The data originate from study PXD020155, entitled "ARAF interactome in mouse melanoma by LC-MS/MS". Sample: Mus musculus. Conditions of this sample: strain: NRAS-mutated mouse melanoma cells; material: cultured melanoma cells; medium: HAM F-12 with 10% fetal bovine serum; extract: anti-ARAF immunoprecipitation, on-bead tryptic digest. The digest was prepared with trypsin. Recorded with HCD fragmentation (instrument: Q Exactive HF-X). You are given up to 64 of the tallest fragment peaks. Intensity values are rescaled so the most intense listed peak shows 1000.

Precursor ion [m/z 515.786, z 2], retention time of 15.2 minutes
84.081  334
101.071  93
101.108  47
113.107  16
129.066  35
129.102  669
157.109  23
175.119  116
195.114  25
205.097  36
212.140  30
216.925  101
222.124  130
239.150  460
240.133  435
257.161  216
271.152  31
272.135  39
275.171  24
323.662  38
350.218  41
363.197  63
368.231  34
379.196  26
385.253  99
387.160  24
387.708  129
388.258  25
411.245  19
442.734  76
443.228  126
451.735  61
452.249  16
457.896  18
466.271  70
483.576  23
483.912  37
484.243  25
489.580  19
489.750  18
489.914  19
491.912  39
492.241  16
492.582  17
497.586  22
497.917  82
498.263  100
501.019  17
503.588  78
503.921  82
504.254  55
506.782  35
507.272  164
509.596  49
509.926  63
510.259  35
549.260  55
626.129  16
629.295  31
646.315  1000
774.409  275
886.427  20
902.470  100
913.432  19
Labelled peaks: y1+ = 175.119; y3+ = 363.197; y4+ = 492.241; y5+ = 549.260; y6+ = 646.315; y6++ = 323.662; y7+ = 774.409; y7++ = 387.708; y8+ = 902.470; y8++ = 451.735; b2+ = 257.161; b3+ = 385.253; y1-H2O+ = 157.109; y6-NH3+ = 629.295; y7-NH3++ = 379.196; y8-H2O++ = 442.734; y8-NH3++ = 443.228; b2-H2O+ = 239.150; b2-NH3+ = 240.133; b3-NH3+ = 368.231; a1+ = 101.108; precursor-H2O++ = 506.782; precursor-NH3++ = 507.272; immonium K-NH3 = 84.081; immonium Q = 101.071
Candidate: KQKPGETSR
Estimated probability: 0.99
PTMs: none | Calculated monoisotopic mass: 1029.5567 Da | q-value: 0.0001 | Protein match: Activated RNA polymerase II transcriptional coactivator p15 (Sub1, P11031) | Location: 39-47 | Observed mass: 1029.557 Da | Stretches of unproven order: T7-S8